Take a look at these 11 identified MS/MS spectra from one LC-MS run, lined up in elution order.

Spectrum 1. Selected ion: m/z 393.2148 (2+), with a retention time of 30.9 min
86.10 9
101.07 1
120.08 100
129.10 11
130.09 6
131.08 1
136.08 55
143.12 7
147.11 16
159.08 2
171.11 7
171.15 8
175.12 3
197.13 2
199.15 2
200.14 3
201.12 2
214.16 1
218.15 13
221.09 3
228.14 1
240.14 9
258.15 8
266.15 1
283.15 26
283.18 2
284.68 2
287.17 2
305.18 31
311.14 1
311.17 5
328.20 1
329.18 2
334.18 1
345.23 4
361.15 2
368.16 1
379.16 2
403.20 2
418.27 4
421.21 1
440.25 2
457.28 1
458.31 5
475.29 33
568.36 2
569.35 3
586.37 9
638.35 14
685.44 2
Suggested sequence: FYGLSAK
Match confidence: 0.99
Modified residues: none
Interpreted peaks: L/I immonium at 86.10 | F immonium at 120.08 | y1-18 at 129.10 | y1-17 at 130.09 | int SA-28 at 131.08 | Y immonium at 136.08 | int GL-28 at 143.12 | y1 at 147.11 | int SA at 159.08 | int GL at 171.11 | y2-18 at 200.14 | y2-17 at 201.12 | y2 at 218.15 | int YG at 221.09 | int GLS-18 at 240.14 | int GLS at 258.15 | a2 at 283.15 | y3-18 at 287.17 | y3 at 305.18 | b2 at 311.14 | int GLSA at 329.18 | int YGL at 334.18 | b3 at 368.16 | y4 at 418.27 | int YGLS at 421.21 | y5-18 at 457.28 | y5 at 475.29 | y6 at 638.35

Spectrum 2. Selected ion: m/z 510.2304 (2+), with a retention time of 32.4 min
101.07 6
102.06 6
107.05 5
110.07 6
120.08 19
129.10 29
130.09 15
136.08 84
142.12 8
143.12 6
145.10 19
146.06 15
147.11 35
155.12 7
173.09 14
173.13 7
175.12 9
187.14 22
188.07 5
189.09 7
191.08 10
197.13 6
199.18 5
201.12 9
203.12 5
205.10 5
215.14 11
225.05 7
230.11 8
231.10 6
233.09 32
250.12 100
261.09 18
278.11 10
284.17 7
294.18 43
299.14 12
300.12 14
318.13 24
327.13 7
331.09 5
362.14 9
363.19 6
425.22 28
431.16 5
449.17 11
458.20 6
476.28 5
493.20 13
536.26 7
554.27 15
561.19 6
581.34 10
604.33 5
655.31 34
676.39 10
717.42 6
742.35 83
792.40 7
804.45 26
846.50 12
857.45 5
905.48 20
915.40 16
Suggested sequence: NYSTEMFK
Match confidence: 0.99
Modified residues: none
Interpreted peaks: E immonium at 102.06 | F immonium at 120.08 | y1-18 at 129.10 | y1-17 at 130.09 | Y immonium at 136.08 | y1 at 147.11 | int ST at 189.09 | int TE at 231.10 | a2 at 250.12 | b2-17 at 261.09 | b2 at 278.11 | y2 at 294.18 | int STE-18 at 300.12 | int STE at 318.13 | int TEM at 362.14 | y3 at 425.22 | b4-17 at 449.17 | y4-18 at 536.26 | y4 at 554.27 | y5 at 655.31 | y6 at 742.35

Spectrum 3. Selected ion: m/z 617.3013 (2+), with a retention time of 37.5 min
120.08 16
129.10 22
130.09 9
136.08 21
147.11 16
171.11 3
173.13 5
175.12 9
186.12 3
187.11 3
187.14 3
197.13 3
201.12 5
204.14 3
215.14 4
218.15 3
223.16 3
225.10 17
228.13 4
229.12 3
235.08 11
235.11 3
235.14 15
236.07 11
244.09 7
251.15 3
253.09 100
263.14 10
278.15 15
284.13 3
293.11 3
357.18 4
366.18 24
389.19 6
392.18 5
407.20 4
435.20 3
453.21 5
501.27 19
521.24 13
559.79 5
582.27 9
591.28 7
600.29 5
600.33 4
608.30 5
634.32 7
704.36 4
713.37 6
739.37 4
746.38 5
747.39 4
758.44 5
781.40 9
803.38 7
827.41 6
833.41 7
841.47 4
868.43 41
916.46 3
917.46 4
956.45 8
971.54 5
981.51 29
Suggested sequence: DHISFINEMK
Match confidence: 0.99
Modified residues: none
Interpreted peaks: F immonium at 120.08 | y1-18 at 129.10 | y1-17 at 130.09 | y1 at 147.11 | int IS-28 at 173.13 | int IS at 201.12 | int HI-28 at 223.16 | a2 at 225.10 | int IN at 228.13 | b2-18 at 235.08 | int SF at 235.11 | int NE at 244.09 | int HI at 251.15 | b2 at 253.09 | y2 at 278.15 | int INE at 357.18 | b3 at 366.18 | y3-18 at 389.19 | y3 at 407.20 | b4-18 at 435.20 | b4 at 453.21 | y4 at 521.24 | y9(2+) at 559.79 | b5-18 at 582.27 | y5 at 634.32 | b6 at 713.37 | y6 at 781.40 | b7 at 827.41 | y7 at 868.43 | b8 at 956.45 | y8 at 981.51

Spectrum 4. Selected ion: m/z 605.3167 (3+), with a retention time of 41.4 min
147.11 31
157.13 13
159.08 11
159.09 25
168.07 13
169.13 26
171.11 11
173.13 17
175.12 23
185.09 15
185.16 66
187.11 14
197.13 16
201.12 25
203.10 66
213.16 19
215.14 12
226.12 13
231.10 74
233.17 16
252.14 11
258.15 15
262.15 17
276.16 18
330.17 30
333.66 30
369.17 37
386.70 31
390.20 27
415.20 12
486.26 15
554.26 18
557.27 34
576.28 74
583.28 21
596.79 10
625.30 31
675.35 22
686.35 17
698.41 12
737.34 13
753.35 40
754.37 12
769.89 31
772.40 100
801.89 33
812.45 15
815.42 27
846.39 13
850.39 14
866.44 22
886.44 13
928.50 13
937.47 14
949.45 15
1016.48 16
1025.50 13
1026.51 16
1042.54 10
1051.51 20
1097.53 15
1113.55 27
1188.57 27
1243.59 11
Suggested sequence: TEVIKDELNPVWNEK
Match confidence: 0.99
Modified residues: none
Interpreted peaks: y1 at 147.11 | W immonium at 159.09 | int PV-28 at 169.13 | int VI-28 at 185.16 | int PV at 197.13 | a2 at 203.10 | int VI at 213.16 | b2 at 231.10 | y2-18 at 258.15 | y2 at 276.16 | b3 at 330.17 | y6(2+) at 386.70 | y3 at 390.20 | int IKDE at 486.26 | y4 at 576.28 | y5 at 675.35 | y11(2+) at 686.35 | b13(2+) at 769.89 | y6 at 772.40 | b7 at 815.42 | y7 at 886.44 | b8 at 928.50 | b9-17 at 1025.50 | b9 at 1042.54 | y10 at 1243.59

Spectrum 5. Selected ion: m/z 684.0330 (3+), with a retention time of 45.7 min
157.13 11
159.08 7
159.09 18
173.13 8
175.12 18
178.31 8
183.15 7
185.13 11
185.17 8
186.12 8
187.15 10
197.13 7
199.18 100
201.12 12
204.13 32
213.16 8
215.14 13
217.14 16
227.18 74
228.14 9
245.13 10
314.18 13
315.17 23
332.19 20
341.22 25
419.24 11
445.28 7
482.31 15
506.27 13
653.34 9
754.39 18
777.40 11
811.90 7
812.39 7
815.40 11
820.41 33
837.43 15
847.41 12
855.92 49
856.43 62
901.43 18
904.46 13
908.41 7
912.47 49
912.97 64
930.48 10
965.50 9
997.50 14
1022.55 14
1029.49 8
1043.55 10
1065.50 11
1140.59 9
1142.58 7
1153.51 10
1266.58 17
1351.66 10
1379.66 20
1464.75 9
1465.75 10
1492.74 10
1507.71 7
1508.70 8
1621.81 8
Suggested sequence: LLIASEETYRDLSNIQGK
Match confidence: 0.90
Modified residues: none
Interpreted peaks: y2-18 at 186.12 | a2 at 199.18 | y2 at 204.13 | b2 at 227.18 | y3-18 at 314.18 | y3-17 at 315.17 | y3 at 332.19 | y4 at 445.28 | y14-17(2+) at 811.90 | y14(2+) at 820.41 | y15-17(2+) at 847.41 | y15(2+) at 855.92 | y15(2+) M+1 at 856.43 | y16(2+) at 912.47 | y16(2+) M+1 at 912.97 | y14-18 at 1621.81

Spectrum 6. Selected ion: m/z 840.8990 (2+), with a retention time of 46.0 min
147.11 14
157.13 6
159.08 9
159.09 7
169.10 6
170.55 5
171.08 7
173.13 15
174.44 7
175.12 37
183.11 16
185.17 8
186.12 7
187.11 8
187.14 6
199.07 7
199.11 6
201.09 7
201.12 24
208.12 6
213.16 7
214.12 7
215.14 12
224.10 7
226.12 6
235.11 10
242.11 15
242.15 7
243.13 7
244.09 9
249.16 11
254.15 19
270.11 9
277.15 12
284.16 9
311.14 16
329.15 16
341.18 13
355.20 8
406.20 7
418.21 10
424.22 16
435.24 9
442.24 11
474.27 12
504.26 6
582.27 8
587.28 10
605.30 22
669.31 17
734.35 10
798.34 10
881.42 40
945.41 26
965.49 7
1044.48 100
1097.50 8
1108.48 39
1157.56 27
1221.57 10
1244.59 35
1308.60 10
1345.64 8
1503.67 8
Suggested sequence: ISATSIYFESM[Oxidation]PYR
Match confidence: 0.99
Modified residues: oxidation on M11
Interpreted peaks: a2 at 173.13 | y1 at 175.12 | b2-18 at 183.11 | b2 at 201.12 | b3-18 at 254.15 | b4-18 at 355.20 | y3-17 at 418.21 | y3 at 435.24 | b5-18 at 442.24 | y4 at 582.27 | y5-64 at 605.30 | y5 at 669.31 | y6-64 at 734.35 | y6 at 798.34 | y7-64 at 881.42 | y7 at 945.41 | y8-64 at 1044.48 | y8 at 1108.48 | y9-64 at 1157.56 | y9 at 1221.57 | y10-64 at 1244.59 | y10 at 1308.60 | y11-64 at 1345.64

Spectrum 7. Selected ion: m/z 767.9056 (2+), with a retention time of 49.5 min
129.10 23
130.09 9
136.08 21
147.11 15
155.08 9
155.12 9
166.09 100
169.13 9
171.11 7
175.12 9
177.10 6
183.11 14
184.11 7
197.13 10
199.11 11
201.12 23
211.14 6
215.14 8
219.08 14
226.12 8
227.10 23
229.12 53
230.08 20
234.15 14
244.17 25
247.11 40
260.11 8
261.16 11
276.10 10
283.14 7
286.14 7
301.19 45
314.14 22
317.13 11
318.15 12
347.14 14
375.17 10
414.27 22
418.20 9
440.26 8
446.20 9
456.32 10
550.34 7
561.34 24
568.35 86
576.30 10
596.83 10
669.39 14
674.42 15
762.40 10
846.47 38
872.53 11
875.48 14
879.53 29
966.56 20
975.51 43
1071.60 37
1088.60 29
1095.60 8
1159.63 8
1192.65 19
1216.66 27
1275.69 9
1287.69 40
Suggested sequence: VM[Oxidation]AGALEGDIFIGPK picked at isotope +1
Match confidence: 0.90
Modified residues: oxidation on M2
Interpreted peaks: y1-18 at 129.10 | y1-17 at 130.09 | y1 at 147.11 | b2-64 at 183.11 | y2 at 244.17 | b2 at 247.11 | int M[Oxidation]AG at 276.10 | int GDI at 286.14 | y3 at 301.19 | b3 at 318.15 | int M[Oxidation]AGA at 347.14 | b4 at 375.17 | y4 at 414.27 | y5 at 561.34 | y6 at 674.42 | y8 at 846.47 | y9 at 975.51 | y10 at 1088.60 | y11 at 1159.63 | y12 at 1216.66 | y13 at 1287.69

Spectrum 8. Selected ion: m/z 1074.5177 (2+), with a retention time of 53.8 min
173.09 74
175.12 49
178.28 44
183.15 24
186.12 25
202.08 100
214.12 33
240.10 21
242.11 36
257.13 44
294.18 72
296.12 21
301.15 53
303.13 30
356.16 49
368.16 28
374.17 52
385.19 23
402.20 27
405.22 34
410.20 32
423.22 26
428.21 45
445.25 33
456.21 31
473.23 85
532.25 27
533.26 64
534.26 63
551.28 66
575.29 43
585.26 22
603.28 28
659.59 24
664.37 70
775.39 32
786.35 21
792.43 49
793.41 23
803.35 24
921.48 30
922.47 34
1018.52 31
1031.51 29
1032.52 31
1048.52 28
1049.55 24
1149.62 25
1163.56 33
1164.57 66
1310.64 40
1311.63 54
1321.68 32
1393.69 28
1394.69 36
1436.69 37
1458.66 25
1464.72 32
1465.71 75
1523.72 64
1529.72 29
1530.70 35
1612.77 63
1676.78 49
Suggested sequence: ATSNVFAM[Oxidation]FDQQQIQEFK
Match confidence: 0.90
Modified residues: oxidation on M8
Interpreted peaks: b2 at 173.09 | b3-18 at 242.11 | y2 at 294.18 | int SNV at 301.15 | int TSN at 303.13 | b4-18 at 356.16 | b4 at 374.17 | int QQQ at 385.19 | int TSNV at 402.20 | y3-18 at 405.22 | y3 at 423.22 | b5-17 at 456.21 | b5 at 473.23 | y4-17 at 534.26 | y4 at 551.28 | b6-17 at 603.28 | y5 at 664.37 | y6-17 at 775.39 | y6 at 792.43 | y8-17 at 1031.51 | y8-17 M+1 at 1032.52 | y10 at 1310.64 | y12-64 at 1464.72

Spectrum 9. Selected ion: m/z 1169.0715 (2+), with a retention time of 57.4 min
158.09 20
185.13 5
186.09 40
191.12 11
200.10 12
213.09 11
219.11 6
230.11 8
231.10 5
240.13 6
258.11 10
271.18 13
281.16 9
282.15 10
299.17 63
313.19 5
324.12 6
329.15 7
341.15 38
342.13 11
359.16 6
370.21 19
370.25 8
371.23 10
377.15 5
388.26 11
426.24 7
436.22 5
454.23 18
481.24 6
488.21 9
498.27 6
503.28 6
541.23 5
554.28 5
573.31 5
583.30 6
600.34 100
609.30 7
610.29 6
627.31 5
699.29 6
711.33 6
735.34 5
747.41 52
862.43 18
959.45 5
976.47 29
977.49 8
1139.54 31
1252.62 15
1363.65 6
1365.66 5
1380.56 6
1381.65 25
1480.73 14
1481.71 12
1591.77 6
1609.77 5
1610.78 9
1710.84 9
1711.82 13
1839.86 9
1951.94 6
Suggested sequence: NALAQETEVELYNDFPDQIK
Match confidence: 0.99
Modified residues: none
Interpreted peaks: a2 at 158.09 | int AL at 185.13 | b2 at 186.09 | int AQ at 200.10 | int PD at 213.09 | int QE-28 at 230.11 | int ET at 231.10 | int QE at 258.11 | a3 at 271.18 | b3-18 at 281.16 | b3-17 at 282.15 | b3 at 299.17 | int LAQ at 313.19 | int AQE at 329.15 | int PDQ at 341.15 | b4 at 370.21 | y3-17 at 371.23 | int NDF at 377.15 | y3 at 388.26 | int PDQI at 454.23 | b5-17 at 481.24 | b5 at 498.27 | y4 at 503.28 | y5-17 at 583.30 | y5 at 600.34 | b6-18 at 609.30 | b6-17 at 610.29 | b6 at 627.31 | b7-17 at 711.33 | y6 at 747.41 | y7 at 862.43 | y8-17 at 959.45 | y8 at 976.47 | y9 at 1139.54 | y10 at 1252.62 | y11-18 at 1363.65 | y11 at 1381.65 | y12 at 1480.73 | y13-18 at 1591.77 | y13 at 1609.77 | y13 M+1 at 1610.78 | y14 at 1710.84 | y15 at 1839.86

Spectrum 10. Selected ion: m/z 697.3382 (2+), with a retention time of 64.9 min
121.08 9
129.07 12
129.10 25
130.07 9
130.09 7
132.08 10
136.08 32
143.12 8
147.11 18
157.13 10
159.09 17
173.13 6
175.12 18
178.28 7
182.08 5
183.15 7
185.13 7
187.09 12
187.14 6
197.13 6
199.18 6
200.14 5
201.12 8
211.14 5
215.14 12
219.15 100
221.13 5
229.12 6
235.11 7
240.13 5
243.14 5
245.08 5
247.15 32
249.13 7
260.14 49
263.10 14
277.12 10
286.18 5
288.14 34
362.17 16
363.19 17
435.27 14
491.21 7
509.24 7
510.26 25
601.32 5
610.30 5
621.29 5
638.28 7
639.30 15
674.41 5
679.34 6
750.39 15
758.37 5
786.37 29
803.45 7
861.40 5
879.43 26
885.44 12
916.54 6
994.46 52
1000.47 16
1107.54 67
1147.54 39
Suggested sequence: FVFDVFEFTDK
Match confidence: 0.99
Modified residues: none
Interpreted peaks: y1-18 at 129.10 | y1-17 at 130.09 | y1 at 147.11 | a2 at 219.15 | b2 at 247.15 | int VFD at 362.17 | y3 at 363.19 | int DVFE at 491.21 | b4 at 509.24 | y4 at 510.26 | y5-18 at 621.29 | y5 at 639.30 | y6 at 786.37 | y7 at 885.44 | y8 at 1000.47 | y9 at 1147.54

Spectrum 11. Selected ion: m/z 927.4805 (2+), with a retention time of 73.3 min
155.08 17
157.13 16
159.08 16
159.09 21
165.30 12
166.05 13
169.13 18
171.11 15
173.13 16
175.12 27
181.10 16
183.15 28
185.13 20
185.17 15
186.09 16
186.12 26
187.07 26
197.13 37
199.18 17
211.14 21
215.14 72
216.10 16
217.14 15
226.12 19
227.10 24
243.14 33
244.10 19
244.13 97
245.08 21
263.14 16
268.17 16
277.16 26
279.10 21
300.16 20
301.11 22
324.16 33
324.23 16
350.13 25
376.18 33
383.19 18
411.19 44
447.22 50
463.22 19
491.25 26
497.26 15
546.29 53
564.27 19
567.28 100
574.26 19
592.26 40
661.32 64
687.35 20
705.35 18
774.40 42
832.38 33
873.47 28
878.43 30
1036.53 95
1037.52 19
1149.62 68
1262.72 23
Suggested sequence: ELADYIIYVIDVAGGDK
Match confidence: 0.99
Modified residues: none
Interpreted peaks: int LA-28 at 157.13 | int AD-28 at 159.08 | int VA at 171.11 | int LA at 185.13 | int AGG at 186.09 | int AD at 187.07 | a2 at 215.14 | b2 at 243.14 | y2-18 at 244.13 | int YV at 263.14 | int YI at 277.16 | int DY at 279.10 | int LAD at 300.16 | int AGGD at 301.11 | y4 at 376.18 | b4-18 at 411.19 | y5 at 447.22 | int LADY at 463.22 | int YVID at 491.25 | y6 at 546.29 | a5 at 564.27 | b5 at 592.26 | y7 at 661.32 | b6 at 705.35 | y8 at 774.40 | y9 at 873.47 | y10 at 1036.53 | y11 at 1149.62 | y12 at 1262.72

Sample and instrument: Coral skeleton with tissue was lysed in 5% SDS by brushing and tip sonication, then reduced (DTT), alkylated (CAA) and trypsin-digested on micro S-traps; label-free bottom-up LC-MS/MS on an Orbitrap Fusion Lumos. The proteins had been digested by trypsin. Spectra were acquired on Orbitrap Fusion Lumos.